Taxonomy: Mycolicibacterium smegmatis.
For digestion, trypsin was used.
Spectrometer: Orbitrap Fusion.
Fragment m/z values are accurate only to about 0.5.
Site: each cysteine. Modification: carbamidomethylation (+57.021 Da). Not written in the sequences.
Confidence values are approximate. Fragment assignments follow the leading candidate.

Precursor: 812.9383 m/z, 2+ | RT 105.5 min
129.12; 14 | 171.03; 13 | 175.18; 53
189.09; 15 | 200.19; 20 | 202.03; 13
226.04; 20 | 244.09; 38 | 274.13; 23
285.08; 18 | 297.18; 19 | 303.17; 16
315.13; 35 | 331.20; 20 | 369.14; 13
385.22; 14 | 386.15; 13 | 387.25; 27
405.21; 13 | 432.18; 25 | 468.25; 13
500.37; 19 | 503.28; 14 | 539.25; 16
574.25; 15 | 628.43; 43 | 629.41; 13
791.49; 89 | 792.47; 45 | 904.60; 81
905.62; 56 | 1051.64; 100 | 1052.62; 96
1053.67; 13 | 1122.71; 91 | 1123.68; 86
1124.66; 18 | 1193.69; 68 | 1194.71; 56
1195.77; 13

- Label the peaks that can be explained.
  171.03 -> b2-H2O; 175.18 -> y1; 189.09 -> b2; 274.13 -> y2; 285.08 -> b3-H2O; 303.17 -> b3; 387.25 -> y3; 432.18 -> b4; 500.37 -> y4; 503.28 -> b5; 574.25 -> b6; 628.43 -> y5; 629.41 -> y5 13C; 791.49 -> y6; 792.47 -> y6 13C; 904.60 -> y7; 905.62 -> y7 13C; 1051.64 -> y8; 1122.71 -> y9; 1193.69 -> y10; 1194.71 -> y10 13C

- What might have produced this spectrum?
  TSNEAAFLYQLLVR (prob. 99%)

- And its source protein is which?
  Oxidoreductase alpha (Molybdopterin) subunit (MSMEI_4549, I7FQI9), residues 175 to 188; number of other genes with the same peptide: 1.